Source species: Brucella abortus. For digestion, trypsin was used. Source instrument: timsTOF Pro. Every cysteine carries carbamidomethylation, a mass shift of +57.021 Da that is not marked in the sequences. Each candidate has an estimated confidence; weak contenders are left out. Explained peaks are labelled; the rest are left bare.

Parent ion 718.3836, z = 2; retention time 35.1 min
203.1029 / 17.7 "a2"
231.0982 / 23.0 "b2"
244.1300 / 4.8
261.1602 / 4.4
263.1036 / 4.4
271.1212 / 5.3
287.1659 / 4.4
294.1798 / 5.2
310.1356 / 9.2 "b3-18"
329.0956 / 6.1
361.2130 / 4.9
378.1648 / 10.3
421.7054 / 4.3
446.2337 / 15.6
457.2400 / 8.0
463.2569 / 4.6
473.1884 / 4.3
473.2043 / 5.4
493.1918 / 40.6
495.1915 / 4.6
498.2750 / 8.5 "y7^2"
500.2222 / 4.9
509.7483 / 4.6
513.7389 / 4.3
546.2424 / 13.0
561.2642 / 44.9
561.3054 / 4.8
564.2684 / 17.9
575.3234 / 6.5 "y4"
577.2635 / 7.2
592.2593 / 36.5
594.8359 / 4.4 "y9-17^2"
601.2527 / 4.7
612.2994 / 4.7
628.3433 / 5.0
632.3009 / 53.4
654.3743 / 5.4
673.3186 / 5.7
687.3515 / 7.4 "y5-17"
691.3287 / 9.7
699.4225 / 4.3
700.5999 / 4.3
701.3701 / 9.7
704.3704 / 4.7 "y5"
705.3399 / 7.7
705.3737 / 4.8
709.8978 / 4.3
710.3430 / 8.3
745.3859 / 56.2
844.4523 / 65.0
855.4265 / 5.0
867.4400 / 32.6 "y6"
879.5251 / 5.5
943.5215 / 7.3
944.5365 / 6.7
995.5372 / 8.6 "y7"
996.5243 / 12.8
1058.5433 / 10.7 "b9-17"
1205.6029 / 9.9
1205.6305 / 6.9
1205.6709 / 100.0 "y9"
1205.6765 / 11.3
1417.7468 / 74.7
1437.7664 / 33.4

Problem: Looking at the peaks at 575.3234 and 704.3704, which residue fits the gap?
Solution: The two peaks differ by 129.0470; this matches glutamate (E), residue mass 129.0426.

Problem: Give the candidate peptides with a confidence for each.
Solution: {"ETPIKYELTWR": 0.99}
Further peaks fit a co-eluting peptide: TEFDVVLADGGANK/2 at m/z 718.35, with b3 378.1648, y5 446.2337, b4 493.1918, y6 561.2642, b5 592.2593, y7 632.3009, b6 691.3287, y8 745.3859, y9 844.4523, y10 943.5215